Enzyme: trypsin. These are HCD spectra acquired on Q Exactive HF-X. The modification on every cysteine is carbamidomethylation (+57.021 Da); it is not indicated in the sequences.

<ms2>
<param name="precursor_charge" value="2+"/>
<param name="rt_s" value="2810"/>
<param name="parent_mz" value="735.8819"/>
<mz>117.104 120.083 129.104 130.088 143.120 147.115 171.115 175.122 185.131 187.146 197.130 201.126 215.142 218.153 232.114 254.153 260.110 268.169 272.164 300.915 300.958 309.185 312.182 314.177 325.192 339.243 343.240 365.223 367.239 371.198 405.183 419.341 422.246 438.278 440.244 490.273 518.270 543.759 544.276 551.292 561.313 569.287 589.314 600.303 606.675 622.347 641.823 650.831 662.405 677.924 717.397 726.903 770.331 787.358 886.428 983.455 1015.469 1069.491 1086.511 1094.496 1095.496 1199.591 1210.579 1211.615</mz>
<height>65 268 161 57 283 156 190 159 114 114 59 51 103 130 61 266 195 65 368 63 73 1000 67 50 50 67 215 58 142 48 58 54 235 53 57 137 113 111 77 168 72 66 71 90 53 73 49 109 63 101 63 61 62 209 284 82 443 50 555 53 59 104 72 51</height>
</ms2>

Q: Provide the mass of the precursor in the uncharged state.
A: Result 1469.749 Da; calc: (m/z − 1.00728) × 2.

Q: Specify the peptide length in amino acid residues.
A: A total of 12 residues.

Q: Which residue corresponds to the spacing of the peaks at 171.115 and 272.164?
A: It works out to 101.049, which fits threonine (T) (residue mass 101.048).

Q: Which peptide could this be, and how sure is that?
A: GLTLAEVW(diox)EQHR - probable, 90%

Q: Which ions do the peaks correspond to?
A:
m/z 1086.511: y8
m/z 1015.469: y7
m/z 272.164: b3
m/z 886.428: y6
m/z 143.120: a2
m/z 254.153: b3-H2O
m/z 787.358: y5
m/z 171.115: b2
m/z 175.122: y1
m/z 367.239: b4-H2O
m/z 187.146: LT-CO internal
m/z 185.131: LA internal
m/z 543.759: y8++
m/z 650.831: y10++
m/z 1199.591: y9
m/z 215.142: LT internal
m/z 600.303: y9++
m/z 312.182: y2
m/z 569.287: y4
m/z 770.331: y5-NH3
m/z 197.130: LT-H2O internal
m/z 440.244: y3
m/z 438.278: b5-H2O
m/z 1069.491: y8-NH3
m/z 314.177: LAE internal
m/z 641.823: y10-H2O++

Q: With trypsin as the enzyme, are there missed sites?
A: Zero.

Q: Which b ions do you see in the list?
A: b2 and b3.